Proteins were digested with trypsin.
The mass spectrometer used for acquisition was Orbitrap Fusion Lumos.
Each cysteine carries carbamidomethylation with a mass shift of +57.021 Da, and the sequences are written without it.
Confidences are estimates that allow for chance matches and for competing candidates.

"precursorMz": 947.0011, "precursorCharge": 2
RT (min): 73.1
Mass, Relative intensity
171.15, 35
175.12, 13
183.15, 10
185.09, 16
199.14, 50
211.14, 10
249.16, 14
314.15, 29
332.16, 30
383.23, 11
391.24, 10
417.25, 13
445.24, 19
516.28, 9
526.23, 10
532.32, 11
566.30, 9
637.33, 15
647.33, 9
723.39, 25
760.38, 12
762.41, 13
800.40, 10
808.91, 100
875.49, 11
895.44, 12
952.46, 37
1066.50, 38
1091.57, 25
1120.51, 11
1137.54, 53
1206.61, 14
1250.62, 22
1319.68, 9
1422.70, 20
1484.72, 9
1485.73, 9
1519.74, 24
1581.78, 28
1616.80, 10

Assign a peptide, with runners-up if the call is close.
1) VVLPSFLANGGDGFQMIK: very high, 99%

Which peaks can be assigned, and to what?
1137.54 -> y11, 199.14 -> b2, 1066.50 -> y10, 952.46 -> y9, 171.15 -> a2, 332.16 -> PSF internal, 314.15 -> PSF-H2O internal, 1581.78 -> y15, 723.39 -> y6, 1250.62 -> y12, 445.24 -> LPSF internal, 185.09 -> PS internal, 895.44 -> y8, 1120.51 -> y11-NH3, 183.15 -> LP-CO internal, 391.24 -> y3, 211.14 -> LP internal, 1616.80 -> b16-NH3, 1485.73 -> b15-NH3, 1484.72 -> y14, 516.28 -> PSFLA internal

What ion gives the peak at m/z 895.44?
m/z 895.44 = y8; the last 8 residues (GDGFQMIK), charge 1+.

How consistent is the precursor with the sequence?
We calculate m/z 947.0006, so the error is +0.5 ppm.